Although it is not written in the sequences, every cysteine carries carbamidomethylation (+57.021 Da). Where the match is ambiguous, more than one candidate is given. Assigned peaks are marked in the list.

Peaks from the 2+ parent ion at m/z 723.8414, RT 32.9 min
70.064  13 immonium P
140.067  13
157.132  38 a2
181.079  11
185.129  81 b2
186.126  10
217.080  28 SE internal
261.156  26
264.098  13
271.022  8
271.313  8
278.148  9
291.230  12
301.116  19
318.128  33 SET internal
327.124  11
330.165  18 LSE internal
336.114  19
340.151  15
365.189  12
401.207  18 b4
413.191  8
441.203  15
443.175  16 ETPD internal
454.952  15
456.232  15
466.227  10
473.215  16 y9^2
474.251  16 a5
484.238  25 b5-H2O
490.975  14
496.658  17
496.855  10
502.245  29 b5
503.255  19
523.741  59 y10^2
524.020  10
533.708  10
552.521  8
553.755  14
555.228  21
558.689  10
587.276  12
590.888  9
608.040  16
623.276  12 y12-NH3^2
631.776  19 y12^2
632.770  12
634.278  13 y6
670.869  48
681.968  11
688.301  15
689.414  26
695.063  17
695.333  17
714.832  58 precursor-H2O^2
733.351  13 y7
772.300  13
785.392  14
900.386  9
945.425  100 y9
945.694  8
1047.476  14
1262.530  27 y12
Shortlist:
1. ALSETPDVAESGDR | good
Modifications: none; Elemental formula: C58H95N17O26; Precursor mass error: +3.3 ppm; Matched intensity: 50%; Bond coverage: 5 of 13; Protein match: Translation initiation factor 2 subunit beta (eif2B1, I3R5G5)

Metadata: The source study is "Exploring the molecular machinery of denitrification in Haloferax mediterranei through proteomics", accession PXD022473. The sample comes from Haloferax mediterranei ATCC 33500. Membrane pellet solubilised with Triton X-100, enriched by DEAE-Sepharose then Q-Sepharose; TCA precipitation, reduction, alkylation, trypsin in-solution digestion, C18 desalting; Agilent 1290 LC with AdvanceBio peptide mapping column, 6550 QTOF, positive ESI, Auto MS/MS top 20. The peptides result from digestion with trypsin. The data were collected using CID fragmentation.